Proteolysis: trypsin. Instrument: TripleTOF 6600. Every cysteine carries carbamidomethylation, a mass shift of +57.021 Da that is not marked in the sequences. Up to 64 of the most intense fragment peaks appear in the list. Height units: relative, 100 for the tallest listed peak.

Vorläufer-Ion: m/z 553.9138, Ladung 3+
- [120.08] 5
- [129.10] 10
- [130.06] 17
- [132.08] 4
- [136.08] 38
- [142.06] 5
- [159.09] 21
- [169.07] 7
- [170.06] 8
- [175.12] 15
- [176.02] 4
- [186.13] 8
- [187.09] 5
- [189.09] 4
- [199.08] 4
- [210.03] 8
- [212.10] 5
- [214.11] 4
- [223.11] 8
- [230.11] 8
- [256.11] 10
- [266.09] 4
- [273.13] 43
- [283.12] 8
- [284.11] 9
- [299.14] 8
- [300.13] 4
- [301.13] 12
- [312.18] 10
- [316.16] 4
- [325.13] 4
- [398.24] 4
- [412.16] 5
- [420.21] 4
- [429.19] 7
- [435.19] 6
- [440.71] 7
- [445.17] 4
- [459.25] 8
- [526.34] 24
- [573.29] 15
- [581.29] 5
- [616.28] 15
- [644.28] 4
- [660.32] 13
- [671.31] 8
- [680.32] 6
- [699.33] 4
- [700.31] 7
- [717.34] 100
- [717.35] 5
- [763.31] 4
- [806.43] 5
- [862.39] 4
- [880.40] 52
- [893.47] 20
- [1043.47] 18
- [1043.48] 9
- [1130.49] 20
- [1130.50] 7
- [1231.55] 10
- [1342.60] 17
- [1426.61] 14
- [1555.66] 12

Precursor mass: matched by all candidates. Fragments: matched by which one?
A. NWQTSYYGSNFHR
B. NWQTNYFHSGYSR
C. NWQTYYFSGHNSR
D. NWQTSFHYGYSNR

Answer: A
A count of matched b and y ions gives 15 for A, 8 for B, 7 for C and 8 for D.

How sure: 99%
Assignments: 717.34: y6; 880.40: y7; 273.13: a2; 136.08: imm Y; 159.09: imm W; 1043.47: y8; 1342.60: y11-17; 175.12: y1; 573.29: y4; 616.28: y10^2+; 660.32: y5; 301.13: b2; 312.18: y2; 1231.55: y10; 284.11: b2-17; 459.25: y3; 230.11: internal QT; 283.12: b2-18; 671.31: y11-18^2+; 700.31: y6-17; 1130.50: y9; 440.71: y7^2+; 429.19: b3; 680.32: y11^2+; 120.08: imm F; 412.16: b3-17; 212.10: internal QT-18; 862.39: y7-18; 699.33: y6-18; 763.31: b6-17; 189.09: internal TS